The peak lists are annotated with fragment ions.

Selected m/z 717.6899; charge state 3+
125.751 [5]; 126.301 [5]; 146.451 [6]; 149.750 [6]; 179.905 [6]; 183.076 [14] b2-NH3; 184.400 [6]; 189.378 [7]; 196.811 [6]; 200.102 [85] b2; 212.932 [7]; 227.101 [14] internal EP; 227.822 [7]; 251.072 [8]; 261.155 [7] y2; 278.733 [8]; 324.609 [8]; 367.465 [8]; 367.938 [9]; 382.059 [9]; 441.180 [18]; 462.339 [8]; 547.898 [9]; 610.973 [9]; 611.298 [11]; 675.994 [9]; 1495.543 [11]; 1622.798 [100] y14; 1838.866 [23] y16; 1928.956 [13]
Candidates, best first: {"AQISEPELAAEHEEVKENK": 0.60, "anything else": 0.40}
Measured neutral mass: 2150.048 Da

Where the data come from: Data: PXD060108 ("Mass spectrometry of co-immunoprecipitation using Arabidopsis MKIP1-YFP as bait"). Species sampled: Arabidopsis thaliana. The sample: strain: Col-0; extract: anti-YFP co-immunoprecipitate. For digestion, trypsin was used. The mass spectrometer was Q Exactive. Fragments with a clear isotope pattern were recalculated as singly charged ions.